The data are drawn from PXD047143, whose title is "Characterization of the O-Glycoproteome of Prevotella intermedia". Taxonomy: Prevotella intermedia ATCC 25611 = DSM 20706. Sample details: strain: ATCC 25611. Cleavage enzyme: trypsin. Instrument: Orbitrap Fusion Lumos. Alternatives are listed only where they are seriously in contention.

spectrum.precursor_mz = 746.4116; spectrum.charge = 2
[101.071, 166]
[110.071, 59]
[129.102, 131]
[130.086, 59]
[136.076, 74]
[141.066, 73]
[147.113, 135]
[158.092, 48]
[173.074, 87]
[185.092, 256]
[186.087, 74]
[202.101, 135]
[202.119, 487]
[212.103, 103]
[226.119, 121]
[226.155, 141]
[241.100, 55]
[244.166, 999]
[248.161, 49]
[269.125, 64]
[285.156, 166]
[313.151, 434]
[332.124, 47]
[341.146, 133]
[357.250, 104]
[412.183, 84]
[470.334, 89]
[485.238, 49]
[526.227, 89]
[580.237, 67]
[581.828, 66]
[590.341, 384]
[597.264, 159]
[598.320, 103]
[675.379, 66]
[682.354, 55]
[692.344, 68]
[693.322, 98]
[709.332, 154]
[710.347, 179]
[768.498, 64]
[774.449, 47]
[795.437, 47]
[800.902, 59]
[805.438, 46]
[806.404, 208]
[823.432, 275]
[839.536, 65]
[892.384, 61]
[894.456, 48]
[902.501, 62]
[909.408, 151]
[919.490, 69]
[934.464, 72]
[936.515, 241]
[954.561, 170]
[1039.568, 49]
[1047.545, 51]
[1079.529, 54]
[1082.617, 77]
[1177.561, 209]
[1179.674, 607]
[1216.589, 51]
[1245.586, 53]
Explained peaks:
| m/z | ion |
|---|---|
| 101.071 | Q immonium |
| 129.102 | y1-H2O |
| 130.086 | y1-NH3 |
| 147.113 | y1 |
| 158.092 | internal-GQ-CO |
| 185.092 | b2 |
| 186.087 | internal-GQ |
| 226.119 | internal-QP |
| 226.155 | y2-H2O |
| 244.166 | y2 |
| 285.156 | a3 |
| 313.151 | b3 |
| 341.146 | internal-PQD |
| 357.250 | y3 |
| 412.183 | internal-PQDA |
| 470.334 | y4 |
| 526.227 | internal-PQDAN |
| 581.828 | y11-NH3 2+ |
| 590.341 | y11 2+ |
| 597.264 | internal-PQDANA |
| 768.498 | y7 |
| 839.536 | y8 |
| 892.384 | b9-NH3 |
| 909.408 | b9 |
| 954.561 | y9 |
| 1082.617 | y10 |
| 1179.674 | y11 |
Call: [Delta:H(2)C(2)]-TGQPQDANAILIPK, probability 0.85; or something else, probability 0.15
Modified residues: an acetaldehyde adduct on the N-terminus
Monoisotopic mass: 1490.8093 Da
Intensity explained: 58%
Bond coverage: 11 of 13
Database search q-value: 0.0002